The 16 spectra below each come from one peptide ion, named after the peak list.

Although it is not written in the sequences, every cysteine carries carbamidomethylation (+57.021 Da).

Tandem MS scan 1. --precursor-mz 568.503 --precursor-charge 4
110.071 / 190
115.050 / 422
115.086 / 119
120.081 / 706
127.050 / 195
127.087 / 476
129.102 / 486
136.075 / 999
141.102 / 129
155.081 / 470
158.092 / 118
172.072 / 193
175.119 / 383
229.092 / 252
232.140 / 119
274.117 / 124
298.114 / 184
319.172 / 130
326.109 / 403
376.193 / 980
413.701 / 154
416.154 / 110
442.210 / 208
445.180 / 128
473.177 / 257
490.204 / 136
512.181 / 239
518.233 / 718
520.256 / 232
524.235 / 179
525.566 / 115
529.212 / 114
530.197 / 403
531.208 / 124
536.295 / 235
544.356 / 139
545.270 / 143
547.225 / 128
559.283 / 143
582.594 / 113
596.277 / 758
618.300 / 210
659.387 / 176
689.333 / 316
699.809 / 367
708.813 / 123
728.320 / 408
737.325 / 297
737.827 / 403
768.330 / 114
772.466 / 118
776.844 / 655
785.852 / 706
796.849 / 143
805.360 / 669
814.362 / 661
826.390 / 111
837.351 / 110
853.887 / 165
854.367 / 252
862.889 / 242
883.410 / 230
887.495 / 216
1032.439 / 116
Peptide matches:
* GGGGNFGPGPGSNFRGGSDGYGSGR (0.99)
PTMs: none; Monoisotopic mass: 2269.9849 Da; Explained intensity: 57%; Species: Homo sapiens; Precursor neutral mass: 2269.983 Da; Residues the ladder does not order: N5-F6, P10-D19, G20-Y21
Interpreted peaks: {"115.05": "b2", "120.08": "F immonium", "127.09": "int. GP-CO", "136.08": "Y immonium", "155.08": "int. GP", "158.09": "y1-NH3", "172.07": "b3", "175.12": "y1", "229.09": "b4", "232.14": "y2", "319.17": "y3", "326.11": "b5-NH3", "376.19": "y4", "473.18": "b6-NH3", "490.20": "b6", "524.24": "y16 3+", "529.21": "b7-H2O", "530.20": "b7-NH3", "547.23": "b7", "596.28": "y6", "776.84": "y16-H2O 2+", "785.85": "y16 2+", "805.36": "y17-H2O 2+", "814.36": "y17 2+", "853.89": "y18-H2O 2+", "862.89": "y18 2+"}

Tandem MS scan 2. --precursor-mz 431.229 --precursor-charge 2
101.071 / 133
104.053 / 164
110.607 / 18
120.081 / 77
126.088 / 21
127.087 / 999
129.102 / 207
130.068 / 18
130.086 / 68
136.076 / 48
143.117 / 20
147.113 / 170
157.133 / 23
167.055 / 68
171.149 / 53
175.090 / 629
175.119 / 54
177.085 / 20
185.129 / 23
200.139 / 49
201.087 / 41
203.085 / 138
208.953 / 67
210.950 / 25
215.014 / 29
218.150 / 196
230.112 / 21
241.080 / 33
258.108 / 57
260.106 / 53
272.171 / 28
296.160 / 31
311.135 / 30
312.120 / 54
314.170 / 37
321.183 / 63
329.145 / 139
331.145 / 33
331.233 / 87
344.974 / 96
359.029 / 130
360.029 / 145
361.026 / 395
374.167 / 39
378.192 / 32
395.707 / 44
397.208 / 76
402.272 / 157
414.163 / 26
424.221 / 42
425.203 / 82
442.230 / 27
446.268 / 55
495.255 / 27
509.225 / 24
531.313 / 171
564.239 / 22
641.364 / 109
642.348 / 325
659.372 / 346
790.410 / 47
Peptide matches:
* AMQEALAK (0.99)
PTMs: none; Monoisotopic mass: 860.4426 Da; Explained intensity: 56%; Species: Homo sapiens; Precursor neutral mass: 860.443 Da; Residues the ladder does not order: none
Interpreted peaks: {"101.07": "Q immonium", "104.05": "M immonium", "129.10": "y1-H2O", "130.09": "y1-NH3", "147.11": "y1", "157.13": "int. AL-CO", "175.09": "a2", "185.13": "int. AL", "200.14": "y2-H2O", "201.09": "int. EA", "203.09": "b2", "218.15": "y2", "230.11": "int. QE-CO", "258.11": "int. QE", "260.11": "int. MQ", "296.16": "int. EAL-H2O", "311.14": "int. QEA-H2O", "314.17": "int. EAL", "321.18": "y6-H2O 2+", "329.15": "int. QEA", "331.15": "b3", "331.23": "y3", "395.71": "y7 2+", "402.27": "y4", "442.23": "int. QEAL", "531.31": "y5", "641.36": "y6-H2O", "642.35": "y6-NH3", "659.37": "y6", "790.41": "y7"}

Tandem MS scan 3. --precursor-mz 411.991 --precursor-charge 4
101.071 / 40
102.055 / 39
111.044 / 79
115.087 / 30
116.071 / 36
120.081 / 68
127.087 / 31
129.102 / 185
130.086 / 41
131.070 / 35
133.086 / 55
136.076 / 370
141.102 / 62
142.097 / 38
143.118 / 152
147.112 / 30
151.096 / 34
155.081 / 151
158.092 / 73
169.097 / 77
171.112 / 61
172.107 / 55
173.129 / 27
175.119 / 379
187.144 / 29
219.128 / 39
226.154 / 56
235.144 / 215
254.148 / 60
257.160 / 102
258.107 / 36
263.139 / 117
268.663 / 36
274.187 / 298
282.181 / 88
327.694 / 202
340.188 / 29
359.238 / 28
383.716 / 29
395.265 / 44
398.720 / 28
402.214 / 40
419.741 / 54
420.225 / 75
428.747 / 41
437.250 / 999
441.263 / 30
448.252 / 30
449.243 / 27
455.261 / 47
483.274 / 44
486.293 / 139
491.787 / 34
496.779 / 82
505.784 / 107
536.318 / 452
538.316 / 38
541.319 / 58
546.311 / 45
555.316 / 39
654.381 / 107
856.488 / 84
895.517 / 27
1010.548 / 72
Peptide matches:
* KKQEQLTPGVVYVR (0.99)
PTMs: none; Monoisotopic mass: 1643.9359 Da; Explained intensity: 66%; Species: Homo sapiens; Precursor neutral mass: 1643.935 Da; Residues the ladder does not order: Q3-T7, P8-G9
Interpreted peaks: {"101.07": "Q immonium", "102.06": "E immonium", "127.09": "int. PG-CO", "129.10": "b2 2+", "136.08": "Y immonium", "155.08": "int. PG", "158.09": "y1-NH3", "175.12": "y1", "219.13": "y3 2+", "235.14": "int. VY-CO", "254.15": "int. PGV", "257.16": "y2-NH3", "258.11": "int. QE", "263.14": "int. VY", "268.66": "y4 2+", "274.19": "y2", "419.74": "b7-H2O 2+", "420.23": "y3-NH3", "428.75": "b7 2+", "437.25": "y3", "496.78": "b9-H2O 2+", "505.78": "b9 2+", "536.32": "y4", "546.31": "b10-H2O 2+", "555.32": "b10 2+", "856.49": "b7"}

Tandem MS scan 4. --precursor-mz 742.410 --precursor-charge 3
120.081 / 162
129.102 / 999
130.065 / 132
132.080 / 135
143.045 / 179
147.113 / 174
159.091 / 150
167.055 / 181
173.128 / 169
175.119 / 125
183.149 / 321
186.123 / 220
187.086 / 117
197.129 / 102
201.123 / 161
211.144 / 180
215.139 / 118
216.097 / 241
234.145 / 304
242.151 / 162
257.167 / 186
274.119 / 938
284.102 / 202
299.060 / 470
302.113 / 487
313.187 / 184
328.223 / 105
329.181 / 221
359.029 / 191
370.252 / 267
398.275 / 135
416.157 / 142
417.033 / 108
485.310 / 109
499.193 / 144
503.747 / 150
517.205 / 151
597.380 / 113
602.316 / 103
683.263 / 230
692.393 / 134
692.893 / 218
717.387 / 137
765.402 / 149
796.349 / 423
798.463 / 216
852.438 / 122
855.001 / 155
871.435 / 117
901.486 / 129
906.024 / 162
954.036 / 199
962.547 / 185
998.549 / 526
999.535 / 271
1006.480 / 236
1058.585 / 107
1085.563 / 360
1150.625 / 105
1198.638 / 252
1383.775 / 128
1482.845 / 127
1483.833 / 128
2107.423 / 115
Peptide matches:
* DWNTLIVGKLSPWIRPDSK (0.99)
PTMs: none; Monoisotopic mass: 2224.2004 Da; Explained intensity: 51%; Species: Homo sapiens; Precursor neutral mass: 2224.208 Da; Residues the ladder does not order: D1-W2, G8-K9, W13-I14, R15-D17
Interpreted peaks: {"129.10": "y1-H2O", "147.11": "y1", "159.09": "W immonium", "234.15": "y2", "274.12": "a2", "284.10": "b2-H2O", "302.11": "b2", "328.22": "int. TLI", "329.18": "int. NTL", "398.28": "int. IVGK", "416.16": "b3", "499.19": "b4-H2O", "517.21": "b4", "602.32": "y5", "692.39": "y12 2+", "692.89": "y12 2+ iso1", "765.40": "int. PWIRPD", "798.46": "y14 2+", "855.00": "y15 2+", "901.49": "y7", "954.04": "y17-NH3 2+", "962.55": "y17 2+", "998.55": "y8", "1085.56": "y9", "1198.64": "y10", "1383.78": "y12", "1482.85": "y13"}

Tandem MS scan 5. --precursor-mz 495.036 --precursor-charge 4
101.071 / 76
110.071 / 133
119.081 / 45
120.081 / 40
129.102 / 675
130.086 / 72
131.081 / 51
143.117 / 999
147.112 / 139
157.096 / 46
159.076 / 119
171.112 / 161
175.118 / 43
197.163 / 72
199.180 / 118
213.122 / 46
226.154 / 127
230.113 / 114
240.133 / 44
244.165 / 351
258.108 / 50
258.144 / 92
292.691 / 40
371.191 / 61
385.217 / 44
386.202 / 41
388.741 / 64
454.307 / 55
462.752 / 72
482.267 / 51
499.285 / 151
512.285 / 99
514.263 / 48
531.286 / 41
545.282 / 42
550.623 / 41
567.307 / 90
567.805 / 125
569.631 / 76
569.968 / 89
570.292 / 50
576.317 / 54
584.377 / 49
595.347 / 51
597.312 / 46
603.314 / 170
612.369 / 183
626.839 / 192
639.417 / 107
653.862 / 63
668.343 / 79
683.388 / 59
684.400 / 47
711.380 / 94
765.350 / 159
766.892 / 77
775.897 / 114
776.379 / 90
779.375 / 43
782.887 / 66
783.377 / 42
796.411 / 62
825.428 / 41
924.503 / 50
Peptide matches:
* KIQEILTQVKQHQQQK (0.99)
PTMs: none; Monoisotopic mass: 1976.1167 Da; Explained intensity: 38%; Species: Homo sapiens; Precursor neutral mass: 1976.115 Da; Residues the ladder does not order: K1-E4, K10-Q11
Interpreted peaks: {"101.07": "Q immonium", "110.07": "H immonium", "129.10": "y1-H2O", "130.09": "y1-NH3", "147.11": "y1", "258.14": "y2-NH3", "371.19": "int. IQE", "385.22": "y3-H2O", "386.20": "y3-NH3", "462.75": "y7 2+", "499.29": "b4", "512.29": "y8 2+", "514.26": "y4-NH3", "531.29": "y4", "567.81": "y9-NH3 2+", "576.32": "y9 2+", "584.38": "a5", "595.35": "b5-NH3", "612.37": "b5", "626.84": "y10 2+", "668.34": "y5", "779.38": "y6-NH3", "924.50": "y7"}

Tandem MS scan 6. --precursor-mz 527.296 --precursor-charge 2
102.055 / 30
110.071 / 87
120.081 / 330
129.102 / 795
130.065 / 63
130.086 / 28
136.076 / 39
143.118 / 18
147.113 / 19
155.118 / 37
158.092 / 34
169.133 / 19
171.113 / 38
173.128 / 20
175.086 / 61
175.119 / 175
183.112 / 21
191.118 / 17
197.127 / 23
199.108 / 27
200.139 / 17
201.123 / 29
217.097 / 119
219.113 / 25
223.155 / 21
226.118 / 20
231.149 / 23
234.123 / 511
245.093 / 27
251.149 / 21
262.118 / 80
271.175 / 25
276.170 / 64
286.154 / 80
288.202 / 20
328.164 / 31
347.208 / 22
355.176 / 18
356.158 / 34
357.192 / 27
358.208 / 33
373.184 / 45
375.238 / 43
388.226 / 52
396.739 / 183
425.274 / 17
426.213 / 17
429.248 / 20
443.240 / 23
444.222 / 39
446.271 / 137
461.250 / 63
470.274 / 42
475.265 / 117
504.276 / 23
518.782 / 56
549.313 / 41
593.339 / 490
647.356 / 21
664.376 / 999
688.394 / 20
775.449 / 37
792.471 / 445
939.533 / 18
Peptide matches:
* NFKAFASLR (0.99)
PTMs: none; Monoisotopic mass: 1052.5767 Da; Explained intensity: 69%; Species: Homo sapiens; Precursor neutral mass: 1052.577 Da; Residues the ladder does not order: none
Interpreted peaks: {"120.08": "F immonium", "158.09": "y1-NH3", "173.13": "int. SL-CO", "175.12": "y1", "183.11": "int. SL-H2O", "191.12": "int. AF-CO", "200.14": "int. KA", "201.12": "int. SL", "219.11": "int. AF", "234.12": "a2", "245.09": "b2-NH3", "262.12": "b2", "271.18": "y2-NH3", "276.17": "int. FK", "288.20": "y2", "347.21": "int. FKA", "358.21": "y3-NH3", "373.18": "b3-NH3", "375.24": "y3", "388.23": "y7-NH3 2+", "396.74": "y7 2+", "429.25": "y4-NH3", "443.24": "b4-H2O", "444.22": "b4-NH3", "446.27": "y4", "461.25": "b4", "470.27": "y8 2+", "518.78": "parent-NH3 2+", "593.34": "y5", "647.36": "y6-NH3", "664.38": "y6", "775.45": "y7-NH3", "792.47": "y7", "939.53": "y8"}

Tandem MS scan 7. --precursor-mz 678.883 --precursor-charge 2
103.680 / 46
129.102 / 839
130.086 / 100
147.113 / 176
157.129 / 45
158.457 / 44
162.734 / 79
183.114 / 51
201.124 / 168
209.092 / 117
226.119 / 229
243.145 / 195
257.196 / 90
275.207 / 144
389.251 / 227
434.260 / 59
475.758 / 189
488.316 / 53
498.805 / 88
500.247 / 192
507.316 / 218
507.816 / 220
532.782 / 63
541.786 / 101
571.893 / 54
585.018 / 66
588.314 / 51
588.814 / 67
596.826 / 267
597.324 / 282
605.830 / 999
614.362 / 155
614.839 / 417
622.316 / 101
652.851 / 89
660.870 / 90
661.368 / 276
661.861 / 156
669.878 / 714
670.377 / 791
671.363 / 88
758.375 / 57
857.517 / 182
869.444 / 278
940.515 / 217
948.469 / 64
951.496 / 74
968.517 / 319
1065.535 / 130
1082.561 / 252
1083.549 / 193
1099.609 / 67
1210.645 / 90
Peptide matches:
* EVDRPGSKVNKK (0.99)
PTMs: none; Monoisotopic mass: 1355.7521 Da; Explained intensity: 76%; Species: Homo sapiens; Precursor neutral mass: 1355.751 Da; Residues the ladder does not order: V2-D3, P5-K8
Interpreted peaks: {"129.10": "y1-H2O", "130.09": "y1-NH3", "147.11": "y1", "201.12": "a2", "243.15": "int. NK", "257.20": "y2-H2O", "275.21": "y2", "389.25": "y3", "475.76": "b9-H2O 2+", "488.32": "y4", "498.81": "y9-NH3 2+", "500.25": "b4", "507.32": "y9 2+", "507.82": "y9 2+ iso1", "532.78": "b10-H2O 2+", "541.79": "b10 2+", "596.83": "b11-H2O 2+", "597.32": "b11-NH3 2+", "605.83": "b11 2+", "614.36": "y11 2+", "669.88": "parent-H2O 2+", "670.38": "parent-NH3 2+", "857.52": "y8", "869.44": "b8", "940.52": "a9", "951.50": "b9-NH3", "968.52": "b9", "1065.54": "b10-NH3", "1082.56": "b10", "1210.65": "b11"}

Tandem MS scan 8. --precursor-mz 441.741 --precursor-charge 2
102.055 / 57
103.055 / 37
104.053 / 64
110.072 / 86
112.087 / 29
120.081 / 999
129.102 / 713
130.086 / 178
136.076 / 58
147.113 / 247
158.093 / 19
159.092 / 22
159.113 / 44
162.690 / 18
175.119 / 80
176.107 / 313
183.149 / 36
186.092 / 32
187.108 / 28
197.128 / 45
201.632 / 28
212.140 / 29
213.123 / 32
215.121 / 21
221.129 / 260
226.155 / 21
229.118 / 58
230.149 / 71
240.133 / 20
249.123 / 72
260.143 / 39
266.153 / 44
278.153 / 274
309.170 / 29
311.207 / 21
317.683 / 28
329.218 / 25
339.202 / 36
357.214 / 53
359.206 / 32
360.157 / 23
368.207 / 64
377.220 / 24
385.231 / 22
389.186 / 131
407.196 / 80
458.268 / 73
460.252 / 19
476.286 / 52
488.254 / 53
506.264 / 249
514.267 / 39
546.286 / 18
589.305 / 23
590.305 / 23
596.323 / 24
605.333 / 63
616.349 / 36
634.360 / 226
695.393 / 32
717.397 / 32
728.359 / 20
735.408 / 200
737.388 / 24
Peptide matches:
* FTKVEMK (0.99)
PTMs: none; Monoisotopic mass: 881.4681 Da; Explained intensity: 77%; Species: Homo sapiens; Precursor neutral mass: 881.467 Da; Residues the ladder does not order: none
Interpreted peaks: {"102.06": "E immonium", "104.05": "M immonium", "120.08": "F immonium", "129.10": "y1-H2O", "130.09": "y1-NH3", "147.11": "y1", "212.14": "int. TK-H2O", "221.13": "a2", "229.12": "int. VE", "230.15": "int. TK", "249.12": "b2", "260.14": "y2-H2O", "278.15": "y2", "309.17": "y5-NH3 2+", "311.21": "int. TKV-H2O", "317.68": "y5 2+", "329.22": "int. TKV", "339.20": "int. KVE-H2O", "357.21": "int. KVE", "359.21": "b3-H2O", "360.16": "int. VEM", "368.21": "y6 2+", "377.22": "b3", "389.19": "y3-H2O", "407.20": "y3", "476.29": "b4", "488.25": "y4-H2O", "506.26": "y4", "605.33": "b5", "616.35": "y5-H2O", "634.36": "y5", "717.40": "y6-H2O", "735.41": "y6"}

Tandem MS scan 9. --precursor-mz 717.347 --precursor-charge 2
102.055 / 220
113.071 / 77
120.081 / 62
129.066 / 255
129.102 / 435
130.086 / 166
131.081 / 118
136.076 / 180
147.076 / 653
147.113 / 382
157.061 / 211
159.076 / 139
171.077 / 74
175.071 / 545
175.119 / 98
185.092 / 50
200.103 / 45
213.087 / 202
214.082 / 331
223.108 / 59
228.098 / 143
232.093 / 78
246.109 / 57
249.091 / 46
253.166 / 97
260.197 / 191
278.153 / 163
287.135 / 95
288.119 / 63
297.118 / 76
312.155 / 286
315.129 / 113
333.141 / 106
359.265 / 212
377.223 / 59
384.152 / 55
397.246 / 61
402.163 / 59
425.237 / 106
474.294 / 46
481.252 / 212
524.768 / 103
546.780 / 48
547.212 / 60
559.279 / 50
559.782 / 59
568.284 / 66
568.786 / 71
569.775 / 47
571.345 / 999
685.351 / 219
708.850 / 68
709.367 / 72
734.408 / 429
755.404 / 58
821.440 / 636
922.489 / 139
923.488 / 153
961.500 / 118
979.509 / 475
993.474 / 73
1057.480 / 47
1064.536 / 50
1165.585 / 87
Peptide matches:
* M[+15.9949]TDFDRFKVMK (0.90)
PTMs: oxidation on M1; Monoisotopic mass: 1432.6843 Da; Explained intensity: 16%; Species: Homo sapiens; Precursor neutral mass: 1432.679 Da; Residues the ladder does not order: M1-T2, D3-K8
Interpreted peaks: {"120.08": "F immonium", "129.10": "y1-H2O", "130.09": "y1-NH3", "147.11": "y1", "185.09": "b2-CH4SO", "249.09": "b2", "278.15": "y2", "377.22": "y3", "569.78": "b9-H2O 2+", "685.35": "parent-CH4SO 2+", "1057.48": "b8"}

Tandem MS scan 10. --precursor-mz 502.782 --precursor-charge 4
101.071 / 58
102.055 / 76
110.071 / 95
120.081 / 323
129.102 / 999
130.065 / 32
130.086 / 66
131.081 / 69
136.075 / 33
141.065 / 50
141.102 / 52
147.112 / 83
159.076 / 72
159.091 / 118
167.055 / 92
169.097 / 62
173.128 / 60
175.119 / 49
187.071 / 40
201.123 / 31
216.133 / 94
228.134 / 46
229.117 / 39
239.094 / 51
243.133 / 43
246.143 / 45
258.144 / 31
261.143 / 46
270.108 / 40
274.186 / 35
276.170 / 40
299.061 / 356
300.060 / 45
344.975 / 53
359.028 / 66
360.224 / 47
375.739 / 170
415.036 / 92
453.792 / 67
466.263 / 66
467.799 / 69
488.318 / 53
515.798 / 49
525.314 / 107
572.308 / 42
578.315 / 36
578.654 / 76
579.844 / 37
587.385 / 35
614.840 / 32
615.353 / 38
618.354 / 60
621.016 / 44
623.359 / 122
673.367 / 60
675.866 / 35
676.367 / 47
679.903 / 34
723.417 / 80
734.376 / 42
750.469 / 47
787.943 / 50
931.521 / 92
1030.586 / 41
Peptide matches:
* FKGTESISKVSEQVKNVK (0.99)
PTMs: none; Monoisotopic mass: 2007.1001 Da; Explained intensity: 46%; Species: Homo sapiens; Precursor neutral mass: 2007.099 Da; Residues the ladder does not order: G3-T4, S11-Q13, N16-V17
Interpreted peaks: {"101.07": "Q immonium", "102.06": "E immonium", "120.08": "F immonium", "129.10": "y1-H2O", "130.09": "y1-NH3", "147.11": "y1", "276.17": "b2", "360.22": "y3", "466.26": "y8 2+", "488.32": "y4", "515.80": "y9 2+", "578.32": "y16 3+", "579.84": "y10 2+", "587.39": "y5", "621.02": "y17 3+", "623.36": "y11 2+", "679.90": "y12 2+", "723.42": "y13 2+", "787.94": "y14 2+", "931.52": "y8", "1030.59": "y9"}

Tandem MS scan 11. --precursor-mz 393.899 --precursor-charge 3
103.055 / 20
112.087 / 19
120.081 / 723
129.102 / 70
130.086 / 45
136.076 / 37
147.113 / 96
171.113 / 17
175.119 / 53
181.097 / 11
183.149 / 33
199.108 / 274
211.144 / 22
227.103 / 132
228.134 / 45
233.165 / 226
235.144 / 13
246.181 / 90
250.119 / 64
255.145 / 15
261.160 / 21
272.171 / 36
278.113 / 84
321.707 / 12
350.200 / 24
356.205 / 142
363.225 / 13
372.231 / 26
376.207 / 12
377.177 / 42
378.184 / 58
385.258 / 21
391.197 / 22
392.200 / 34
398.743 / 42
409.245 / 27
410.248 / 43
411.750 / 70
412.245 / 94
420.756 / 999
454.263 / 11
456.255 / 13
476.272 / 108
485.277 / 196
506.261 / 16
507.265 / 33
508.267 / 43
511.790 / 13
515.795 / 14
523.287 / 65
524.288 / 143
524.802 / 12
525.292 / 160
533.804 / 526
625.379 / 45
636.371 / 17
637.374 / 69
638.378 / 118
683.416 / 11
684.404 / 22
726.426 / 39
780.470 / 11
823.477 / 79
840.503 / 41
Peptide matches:
* LPEPTTRLPR (0.99)
PTMs: none; Monoisotopic mass: 1178.6772 Da; Explained intensity: 57%; Species: Homo sapiens; Precursor neutral mass: 1178.675 Da; Residues the ladder does not order: T6-R7
Interpreted peaks: {"112.09": "R-NH3 immonium", "171.11": "int. PT-CO", "175.12": "y1", "181.10": "int. PT-H2O", "183.15": "a2", "199.11": "int. PT", "211.14": "b2", "227.10": "int. PE", "255.15": "y2-NH3", "272.17": "y2", "321.71": "y5 2+", "356.21": "y9 3+", "363.23": "y6-H2O 2+", "372.23": "y6 2+", "385.26": "y3", "411.75": "y7-H2O 2+", "412.25": "y7-NH3 2+", "420.76": "y7 2+", "456.26": "int. PTTR", "476.27": "y8-H2O 2+", "485.28": "y8 2+", "524.80": "y9-H2O 2+", "525.29": "y9-NH3 2+", "533.80": "y9 2+", "625.38": "y5-NH3", "726.43": "y6-NH3", "823.48": "y7-NH3", "840.50": "y7"}

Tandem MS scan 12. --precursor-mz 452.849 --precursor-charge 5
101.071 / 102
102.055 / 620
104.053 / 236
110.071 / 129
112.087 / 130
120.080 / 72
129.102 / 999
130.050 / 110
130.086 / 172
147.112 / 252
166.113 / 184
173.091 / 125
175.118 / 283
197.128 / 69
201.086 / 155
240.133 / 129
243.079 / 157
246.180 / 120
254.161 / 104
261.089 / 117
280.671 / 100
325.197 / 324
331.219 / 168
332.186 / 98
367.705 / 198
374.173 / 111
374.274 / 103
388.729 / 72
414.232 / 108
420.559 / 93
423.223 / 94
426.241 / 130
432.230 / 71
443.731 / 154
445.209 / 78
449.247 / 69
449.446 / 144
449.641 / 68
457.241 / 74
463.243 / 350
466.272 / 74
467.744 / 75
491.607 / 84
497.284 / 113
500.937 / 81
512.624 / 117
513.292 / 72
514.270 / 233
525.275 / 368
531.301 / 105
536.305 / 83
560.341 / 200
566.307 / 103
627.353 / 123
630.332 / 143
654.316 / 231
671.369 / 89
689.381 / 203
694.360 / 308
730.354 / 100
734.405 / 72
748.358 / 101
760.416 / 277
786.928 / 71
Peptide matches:
* RPAEAEAHRIQQIAEGEKVK (0.99)
PTMs: none; Monoisotopic mass: 2259.2084 Da; Explained intensity: 63%; Species: Homo sapiens; Precursor neutral mass: 2259.209 Da; Residues the ladder does not order: R1-P2, E4-A5, H8-I10, G16-E17
Interpreted peaks: {"101.07": "Q immonium", "102.06": "E immonium", "110.07": "H immonium", "112.09": "R-NH3 immonium", "129.10": "y1-H2O", "130.09": "y1-NH3", "147.11": "y1", "173.09": "int. AE-CO", "201.09": "int. AE", "246.18": "y2", "254.16": "b2", "280.67": "y5 2+", "325.20": "b3", "374.27": "y3", "414.23": "int. GEKV", "420.56": "b11 3+", "449.25": "parent-H2O 5+", "449.45": "parent-NH3 5+", "463.24": "b12 3+", "497.28": "a5", "500.94": "b13 3+", "512.62": "y13 3+", "525.28": "b5", "536.31": "y14 3+", "560.34": "y5", "566.31": "b10 2+", "630.33": "b11 2+", "654.32": "b6", "671.37": "y6-H2O", "689.38": "y6", "694.36": "b12 2+", "760.42": "y7"}

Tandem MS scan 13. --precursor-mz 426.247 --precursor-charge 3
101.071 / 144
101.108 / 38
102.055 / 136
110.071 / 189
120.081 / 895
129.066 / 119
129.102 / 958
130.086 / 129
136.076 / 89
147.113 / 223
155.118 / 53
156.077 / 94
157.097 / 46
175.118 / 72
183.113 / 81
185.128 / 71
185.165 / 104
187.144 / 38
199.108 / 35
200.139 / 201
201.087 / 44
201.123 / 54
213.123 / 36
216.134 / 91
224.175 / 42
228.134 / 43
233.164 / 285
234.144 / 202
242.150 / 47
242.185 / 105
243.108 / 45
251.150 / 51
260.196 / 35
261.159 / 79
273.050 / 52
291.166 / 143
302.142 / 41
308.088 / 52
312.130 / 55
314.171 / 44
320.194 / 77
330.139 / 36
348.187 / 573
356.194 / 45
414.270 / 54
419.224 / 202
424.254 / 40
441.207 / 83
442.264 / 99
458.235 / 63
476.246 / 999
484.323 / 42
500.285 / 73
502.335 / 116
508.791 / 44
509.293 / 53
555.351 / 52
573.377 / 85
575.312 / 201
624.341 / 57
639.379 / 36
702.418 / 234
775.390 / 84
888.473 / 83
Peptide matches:
* FLKIAEVGAGGSK (0.99)
PTMs: none; Monoisotopic mass: 1275.7187 Da; Explained intensity: 77%; Species: Homo sapiens; Precursor neutral mass: 1275.719 Da; Residues the ladder does not order: F1-L2
Interpreted peaks: {"101.07": "int. GA-CO", "101.11": "K immonium", "102.06": "E immonium", "120.08": "F immonium", "129.07": "int. GA", "129.10": "y1-H2O", "130.09": "y1-NH3", "147.11": "y1", "157.10": "int. VG", "185.13": "int. IA", "201.09": "int. AE", "216.13": "y2-H2O", "228.13": "int. VGA", "233.16": "a2", "234.14": "y2", "242.19": "int. LK", "243.11": "int. GAGG", "261.16": "b2", "291.17": "y3", "314.17": "int. IAE", "348.19": "y4", "419.22": "y5", "442.26": "int. KIAE", "458.24": "y6-H2O", "476.25": "y6", "484.32": "b4-H2O", "502.34": "b4", "508.79": "y11 2+", "509.29": "y11 2+ iso1", "573.38": "b5", "575.31": "y7", "702.42": "b6", "775.39": "y9", "888.47": "y10"}

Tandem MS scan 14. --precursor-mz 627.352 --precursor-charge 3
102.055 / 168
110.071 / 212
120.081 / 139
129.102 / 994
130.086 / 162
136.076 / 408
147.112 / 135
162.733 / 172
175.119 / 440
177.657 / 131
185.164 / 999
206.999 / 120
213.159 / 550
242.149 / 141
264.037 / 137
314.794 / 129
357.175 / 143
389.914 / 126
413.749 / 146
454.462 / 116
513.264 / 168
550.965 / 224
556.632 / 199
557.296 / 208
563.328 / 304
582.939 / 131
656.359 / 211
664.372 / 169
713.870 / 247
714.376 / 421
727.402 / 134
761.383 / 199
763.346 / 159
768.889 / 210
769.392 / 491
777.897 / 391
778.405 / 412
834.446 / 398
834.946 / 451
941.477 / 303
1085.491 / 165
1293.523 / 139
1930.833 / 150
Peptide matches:
* LVIQDKNKYNTPKYR (0.99)
PTMs: none; Monoisotopic mass: 1879.0316 Da; Explained intensity: 62%; Species: Homo sapiens; Precursor neutral mass: 1879.034 Da; Residues the ladder does not order: L1-V2, K6-K8, Y9-N10, P12-Y14
Interpreted peaks: {"136.08": "Y immonium", "175.12": "y1", "185.16": "a2", "213.16": "b2", "242.15": "int. IQ", "357.18": "int. IQD", "556.63": "y13 3+", "563.33": "y4", "656.36": "y10 2+", "664.37": "y5", "713.87": "y11 2+", "714.38": "y11 2+ iso1", "761.38": "y6-NH3", "768.89": "y12-H2O 2+", "769.39": "y12-NH3 2+", "777.90": "y12 2+", "778.41": "y12 2+ iso1", "834.45": "y13 2+", "834.95": "y13 2+ iso1", "941.48": "y7"}

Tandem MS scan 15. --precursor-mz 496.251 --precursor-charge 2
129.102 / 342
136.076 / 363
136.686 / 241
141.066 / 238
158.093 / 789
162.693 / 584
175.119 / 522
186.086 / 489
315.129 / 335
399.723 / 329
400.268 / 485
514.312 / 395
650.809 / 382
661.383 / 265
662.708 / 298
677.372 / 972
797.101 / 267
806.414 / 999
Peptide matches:
* NAEYNPKR (0.99)
PTMs: none; Monoisotopic mass: 990.4883 Da; Explained intensity: 64%; Precursor neutral mass: 990.487 Da; Residues the ladder does not order: N1-A2, P6-K7
Interpreted peaks: {"136.08": "Y immonium", "158.09": "a2", "175.12": "y1", "186.09": "b2", "315.13": "b3", "400.27": "y3", "514.31": "y4", "677.37": "y5", "806.41": "y6"}

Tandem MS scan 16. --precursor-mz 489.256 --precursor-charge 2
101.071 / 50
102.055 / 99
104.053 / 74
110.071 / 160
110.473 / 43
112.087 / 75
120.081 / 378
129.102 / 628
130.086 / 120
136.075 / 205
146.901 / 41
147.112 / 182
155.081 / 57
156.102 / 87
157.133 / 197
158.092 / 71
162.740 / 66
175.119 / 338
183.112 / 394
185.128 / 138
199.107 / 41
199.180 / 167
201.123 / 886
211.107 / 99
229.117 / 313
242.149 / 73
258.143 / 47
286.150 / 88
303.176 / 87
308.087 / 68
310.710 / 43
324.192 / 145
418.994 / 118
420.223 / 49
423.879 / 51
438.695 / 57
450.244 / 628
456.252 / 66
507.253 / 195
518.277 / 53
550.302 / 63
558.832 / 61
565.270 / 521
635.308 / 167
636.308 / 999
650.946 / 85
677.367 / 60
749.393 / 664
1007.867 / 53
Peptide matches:
* EVLADFQR (0.99)
PTMs: none; Monoisotopic mass: 976.4978 Da; Explained intensity: 62%; Species: Homo sapiens; Precursor neutral mass: 976.497 Da; Residues the ladder does not order: E1-V2
Interpreted peaks: {"101.07": "Q immonium", "102.06": "a1", "112.09": "R-NH3 immonium", "120.08": "F immonium", "157.13": "int. LA-CO", "158.09": "y1-NH3", "175.12": "y1", "185.13": "int. LA", "201.12": "a2", "211.11": "b2-H2O", "229.12": "b2", "286.15": "y2-NH3", "303.18": "y2", "324.19": "b3-H2O", "450.24": "y3", "565.27": "y4", "636.31": "y5", "749.39": "y6"}

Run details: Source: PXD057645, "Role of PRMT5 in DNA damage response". The biological material was derived from Homo sapiens. The study examines PRMT5, a symmetric arginine dimethyltransferase, and its interacting nuclear and mitochondrial proteins in human cells, and evaluates arginine methylation of these partners. The peptides result from digestion with trypsin. Instrument and fragmentation method: Orbitrap Exploris 240, HCD.